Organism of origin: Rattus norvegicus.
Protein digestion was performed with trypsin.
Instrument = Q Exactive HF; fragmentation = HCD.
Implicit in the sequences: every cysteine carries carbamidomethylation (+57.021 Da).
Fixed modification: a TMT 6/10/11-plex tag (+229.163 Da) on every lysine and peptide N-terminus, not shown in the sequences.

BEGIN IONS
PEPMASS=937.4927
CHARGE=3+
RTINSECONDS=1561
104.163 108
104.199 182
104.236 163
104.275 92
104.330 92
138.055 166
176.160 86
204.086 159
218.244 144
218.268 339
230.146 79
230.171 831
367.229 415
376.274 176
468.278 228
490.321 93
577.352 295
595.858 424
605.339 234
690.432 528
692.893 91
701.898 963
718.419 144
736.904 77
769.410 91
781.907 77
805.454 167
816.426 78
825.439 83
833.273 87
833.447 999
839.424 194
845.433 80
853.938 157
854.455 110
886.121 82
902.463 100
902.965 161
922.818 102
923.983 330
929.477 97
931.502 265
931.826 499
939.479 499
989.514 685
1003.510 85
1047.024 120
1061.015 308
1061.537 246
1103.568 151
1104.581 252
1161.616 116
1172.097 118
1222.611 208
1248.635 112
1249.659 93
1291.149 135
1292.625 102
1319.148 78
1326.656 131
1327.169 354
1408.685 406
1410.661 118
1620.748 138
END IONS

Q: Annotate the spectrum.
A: 230.17 intact tag | 367.23 b1 | 376.27 y1 | 468.28 b2 | 490.32 y2 | 577.35 y3 | 595.86 b6²⁺ | 605.34 b3 | 690.43 y4 | 692.89 b8-H2O²⁺ | 701.90 b8²⁺ | 718.42 b4 | 781.91 b9²⁺ | 805.45 y5 | 816.43 b10-H2O²⁺ | 825.44 b10²⁺ | 833.45 b5 | 845.43 b11-NH3²⁺ | 853.94 b11²⁺ | 902.46 b12²⁺ | 902.97 b12²⁺ isotope | 929.48 b13-NH3²⁺ | 931.50 parent-H2O³⁺ | 931.83 parent-NH3³⁺ | 989.51 y14²⁺ | 1003.51 b14²⁺ | 1047.02 y15²⁺ | 1061.02 b15²⁺ | 1103.57 y16²⁺ | 1104.58 y8 | 1161.62 y9 | 1172.10 y17²⁺ | 1222.61 y18²⁺ | 1248.64 y10 | 1408.69 y11 | 1620.75 y13

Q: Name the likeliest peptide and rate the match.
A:
- HTHIDKPDCSGPAMDISNK - 0.99

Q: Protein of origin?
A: Transmembrane 9 superfamily member 2 (Tm9sf2, Q66HG5), residues 242 to 260.

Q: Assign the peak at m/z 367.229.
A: The peak at m/z 367.229 comes from b1, that is, the first residue (H), charge 1+.

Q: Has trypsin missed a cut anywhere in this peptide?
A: Missed sites: 0.

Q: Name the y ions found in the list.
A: y1, y2, y3, y4, y5, y8, y9, y10, y11, y13, y14, y15, y16, y17 and y18.